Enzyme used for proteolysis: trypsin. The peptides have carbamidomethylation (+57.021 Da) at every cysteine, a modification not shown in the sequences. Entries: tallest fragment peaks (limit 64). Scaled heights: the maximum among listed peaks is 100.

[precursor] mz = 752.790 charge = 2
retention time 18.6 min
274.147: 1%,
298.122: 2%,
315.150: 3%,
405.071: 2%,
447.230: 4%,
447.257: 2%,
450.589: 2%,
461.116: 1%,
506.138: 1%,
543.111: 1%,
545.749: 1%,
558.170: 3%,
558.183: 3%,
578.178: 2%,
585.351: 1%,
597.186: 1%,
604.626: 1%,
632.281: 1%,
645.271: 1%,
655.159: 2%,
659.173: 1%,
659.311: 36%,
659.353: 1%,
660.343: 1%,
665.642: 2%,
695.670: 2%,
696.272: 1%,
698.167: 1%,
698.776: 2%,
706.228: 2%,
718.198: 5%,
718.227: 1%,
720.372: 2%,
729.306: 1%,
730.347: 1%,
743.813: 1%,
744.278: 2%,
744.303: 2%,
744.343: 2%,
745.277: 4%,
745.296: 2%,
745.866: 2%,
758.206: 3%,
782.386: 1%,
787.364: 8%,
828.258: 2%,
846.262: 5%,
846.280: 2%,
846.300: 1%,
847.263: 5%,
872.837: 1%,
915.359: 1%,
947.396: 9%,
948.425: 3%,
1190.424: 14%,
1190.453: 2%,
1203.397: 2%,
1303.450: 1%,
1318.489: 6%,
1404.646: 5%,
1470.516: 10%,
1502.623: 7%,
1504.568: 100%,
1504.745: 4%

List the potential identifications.
WQY[+79.9663]CGAPDGSQR
Match confidence: 99%

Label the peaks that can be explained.
b2-NH3+ 298.122; b2+ 315.150; y4+ 447.230; b3+ 558.170; y6+ 659.311; b4+ 718.198; y7+ 730.347; precursor-NH3++ 744.278; b5-NH3+ 758.206; y8+ 787.364; b6-H2O+ 828.258; b6+ 846.262; y9+ 947.396; y10+ 1190.424; y11+ 1318.489; precursor+ 1504.568